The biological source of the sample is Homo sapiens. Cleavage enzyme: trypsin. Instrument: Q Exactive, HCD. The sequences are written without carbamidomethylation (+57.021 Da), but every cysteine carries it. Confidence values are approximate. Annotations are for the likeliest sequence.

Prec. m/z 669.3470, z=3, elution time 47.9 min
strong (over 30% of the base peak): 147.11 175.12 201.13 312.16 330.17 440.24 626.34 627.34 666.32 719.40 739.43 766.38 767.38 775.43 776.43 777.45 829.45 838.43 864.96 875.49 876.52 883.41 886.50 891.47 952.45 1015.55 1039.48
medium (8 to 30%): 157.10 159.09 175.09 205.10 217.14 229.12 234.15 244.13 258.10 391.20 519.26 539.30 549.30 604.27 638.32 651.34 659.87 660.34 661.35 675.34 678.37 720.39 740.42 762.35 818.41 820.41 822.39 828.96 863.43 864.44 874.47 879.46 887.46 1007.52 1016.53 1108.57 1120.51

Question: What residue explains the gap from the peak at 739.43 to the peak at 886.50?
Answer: The distance between the peaks is 147.07, which fits the residue mass of phenylalanine (F), 147.07.

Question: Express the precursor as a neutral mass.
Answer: 2005.019 Da, where the mass equals 3 times (m/z − 1.00728).

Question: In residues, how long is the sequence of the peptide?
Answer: It contains 16 residues.

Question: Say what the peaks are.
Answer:
| m/z | ion |
|---|---|
| 626.34 | y5 |
| 739.43 | y6 |
| 886.50 | y7 |
| 440.24 | y3 |
| 1015.55 | y8 |
| 175.12 | y1 |
| 863.43 | b7 |

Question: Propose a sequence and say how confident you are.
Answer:
1. LKEDTEFQEFLSVHQR (near certain, 99%)

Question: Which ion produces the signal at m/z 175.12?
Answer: m/z 175.12 is identified as y1, representing the last residue (R), charge 1+.

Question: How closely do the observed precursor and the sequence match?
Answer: Calc. m/z 669.3374, error +14.3 ppm.